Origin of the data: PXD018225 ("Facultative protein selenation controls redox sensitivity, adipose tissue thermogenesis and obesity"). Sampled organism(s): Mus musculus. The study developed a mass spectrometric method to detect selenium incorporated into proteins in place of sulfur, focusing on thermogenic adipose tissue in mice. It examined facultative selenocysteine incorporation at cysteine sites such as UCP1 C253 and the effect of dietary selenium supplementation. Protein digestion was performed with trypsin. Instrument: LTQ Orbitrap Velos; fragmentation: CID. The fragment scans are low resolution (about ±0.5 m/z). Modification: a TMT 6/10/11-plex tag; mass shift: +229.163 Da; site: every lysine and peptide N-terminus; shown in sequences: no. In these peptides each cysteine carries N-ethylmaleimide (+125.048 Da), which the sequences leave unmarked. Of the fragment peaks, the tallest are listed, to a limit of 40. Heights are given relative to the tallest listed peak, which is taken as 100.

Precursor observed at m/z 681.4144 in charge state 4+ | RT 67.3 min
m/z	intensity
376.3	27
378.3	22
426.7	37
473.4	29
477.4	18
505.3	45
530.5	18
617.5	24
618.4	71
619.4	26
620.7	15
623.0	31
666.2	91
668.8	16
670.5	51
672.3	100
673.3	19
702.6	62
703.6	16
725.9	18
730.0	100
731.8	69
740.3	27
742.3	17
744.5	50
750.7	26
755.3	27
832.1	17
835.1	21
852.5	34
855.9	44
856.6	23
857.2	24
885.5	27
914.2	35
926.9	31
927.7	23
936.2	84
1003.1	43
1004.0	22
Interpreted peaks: y1 +K at 376.3; y2 +E at 505.3; y3 +L at 618.4; y4++ +H at 378.3; y5 +P at 852.5; y5++ at 426.7; y6++ +T at 477.4; b11++ at 730.0; b13++ +PL at 835.1; b14++ +T at 885.5; b15++ +T at 936.2; b17+++ +PH at 702.6; b18+++ +L at 740.3; y3 isotope at 619.4
Peptide: LGAVGGNGFKVPLTTPHLEK, probability 90%
Calculated monoisotopic mass: 2721.6150 Da
Precursor error: +4.9 ppm
Protein: Elongator complex protein 1 (Elp1, Q7TT37)
Residues: 463-482
Taxon: Mus musculus
Observed mass: 2721.628 Da
Order not fixed by the main ion series: L1-V11, P12-L13